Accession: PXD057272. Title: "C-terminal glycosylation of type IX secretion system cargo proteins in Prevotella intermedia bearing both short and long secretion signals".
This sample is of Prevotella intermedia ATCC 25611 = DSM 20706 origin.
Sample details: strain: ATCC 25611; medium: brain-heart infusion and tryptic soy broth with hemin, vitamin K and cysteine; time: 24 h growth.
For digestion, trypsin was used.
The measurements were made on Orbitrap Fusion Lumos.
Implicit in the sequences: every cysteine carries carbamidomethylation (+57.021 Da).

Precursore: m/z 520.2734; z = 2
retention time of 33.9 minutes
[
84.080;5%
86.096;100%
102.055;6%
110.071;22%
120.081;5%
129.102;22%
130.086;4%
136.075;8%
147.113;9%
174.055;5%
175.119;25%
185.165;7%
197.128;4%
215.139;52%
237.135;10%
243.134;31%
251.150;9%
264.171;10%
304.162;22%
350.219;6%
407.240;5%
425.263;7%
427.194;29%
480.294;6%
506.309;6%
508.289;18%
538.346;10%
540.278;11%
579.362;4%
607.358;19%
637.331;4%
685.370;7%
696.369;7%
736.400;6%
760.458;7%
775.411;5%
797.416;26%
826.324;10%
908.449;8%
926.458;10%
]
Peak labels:
427.194 → y4+
540.278 → y5+ +I
696.369 → y7+ +GV
797.416 → y8+ +T
926.458 → y9+ +E
243.134 → b2+ +IE
908.449 → y9-H2O+
215.139 → a2+
237.135 → int HV
251.150 → int IH
350.219 → int VIH
407.240 → int GVIH
86.096 → immonium L/I
102.055 → immonium E
110.071 → immonium H
Rank 1: IETGVIHVGD
How sure: 0.99
Theoretical neutral mass: 1038.5346 Da; Intensity explained: 59%; Bonds covered: 5 of 9; Protein: Elongation factor Tu (tuf, A0A2G9IHV0); Protein's organism: Prevotella intermedia; Observed mass: 1038.532 Da; Cleavage: one end was not made by the enzyme; Order not shown by the fragments: G4-V5, H7-D10